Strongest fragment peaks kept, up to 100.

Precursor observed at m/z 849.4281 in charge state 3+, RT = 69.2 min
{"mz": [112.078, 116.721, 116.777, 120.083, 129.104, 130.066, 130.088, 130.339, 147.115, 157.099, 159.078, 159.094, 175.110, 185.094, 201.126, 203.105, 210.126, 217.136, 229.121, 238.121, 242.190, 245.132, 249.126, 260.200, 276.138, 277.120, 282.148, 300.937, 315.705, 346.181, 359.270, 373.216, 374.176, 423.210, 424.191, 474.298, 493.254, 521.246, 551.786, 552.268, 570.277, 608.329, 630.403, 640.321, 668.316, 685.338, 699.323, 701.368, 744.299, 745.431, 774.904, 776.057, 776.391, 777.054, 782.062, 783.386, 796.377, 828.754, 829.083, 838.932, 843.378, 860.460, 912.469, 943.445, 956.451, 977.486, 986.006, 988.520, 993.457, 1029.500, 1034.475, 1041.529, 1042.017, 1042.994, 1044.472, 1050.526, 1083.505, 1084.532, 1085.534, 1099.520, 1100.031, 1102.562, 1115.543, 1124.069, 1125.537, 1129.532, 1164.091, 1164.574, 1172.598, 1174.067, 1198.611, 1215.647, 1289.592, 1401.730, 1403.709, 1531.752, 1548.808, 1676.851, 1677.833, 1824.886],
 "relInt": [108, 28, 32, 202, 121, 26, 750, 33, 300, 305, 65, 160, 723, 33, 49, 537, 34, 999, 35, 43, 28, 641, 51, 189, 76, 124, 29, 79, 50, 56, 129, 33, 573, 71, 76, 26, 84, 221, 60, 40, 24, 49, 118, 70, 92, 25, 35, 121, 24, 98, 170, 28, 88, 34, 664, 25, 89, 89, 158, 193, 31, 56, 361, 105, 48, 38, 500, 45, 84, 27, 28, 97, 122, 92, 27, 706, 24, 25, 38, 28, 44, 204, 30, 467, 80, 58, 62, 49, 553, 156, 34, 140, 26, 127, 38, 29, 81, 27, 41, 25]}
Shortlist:
* TTPFEFFQFWLNQDDRDVIK, probability 0.99
PTMs: none
Elemental formula: C120H168N28O34
Calculated monoisotopic mass: 2545.2278 Da
Bond coverage: 18 of 19
Source protein: Tyrosine--tRNA ligase (tyrS, A0AAW9JQI6)
Order not shown by the fragments: none
Peak identities: {"147.115": "y1", "260.200": "y2", "359.270": "y3", "474.298": "y4", "630.403": "y5", "315.705": "y5(2+)", "745.431": "y6", "373.216": "y6(2+)", "860.460": "y7", "988.520": "y8", "1102.562": "y9", "551.786": "y9(2+)", "1215.647": "y10", "608.329": "y10(2+)", "1401.730": "y11", "701.368": "y11(2+)", "1548.808": "y12", "774.904": "y12(2+)", "1676.851": "y13", "838.932": "y13(2+)", "912.469": "y14(2+)", "986.006": "y15(2+)", "1050.526": "y16(2+)", "1124.069": "y17(2+)", "1172.598": "y18(2+)", "782.062": "y18(3+)", "203.105": "b2", "129.104": "y1-H2O", "130.088": "y1-NH3", "242.190": "y2-H2O", "1085.534": "y9-NH3", "1198.611": "y10-NH3", "977.486": "y15-NH3(2+)", "1041.529": "y16-H2O(2+)", "1042.017": "y16-NH3(2+)", "1115.543": "y17-NH3(2+)", "185.094": "b2-H2O", "282.148": "b3-H2O", "175.110": "a2", "217.136": "int. PF-CO", "245.132": "int. PF", "249.126": "int. FE-CO", "276.138": "int. FQ", "277.120": "int. FE", "346.181": "int. TPF", "374.176": "int. PFE", "423.210": "int. FFQ", "424.191": "int. FEF", "521.246": "int. PFEF", "570.277": "int. FFQF", "668.316": "int. PFEFF", "796.377": "int. PFEFFQ", "120.083": "immonium F", "159.094": "immonium W"}

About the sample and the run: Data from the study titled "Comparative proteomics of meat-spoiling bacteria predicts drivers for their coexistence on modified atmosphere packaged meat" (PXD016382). The sample: material: bacterial cells; medium: meat simulation medium; time: exponential growth phase. Protein digestion was performed with trypsin. Instrument: Q Exactive HF-X (fragmentation by HCD).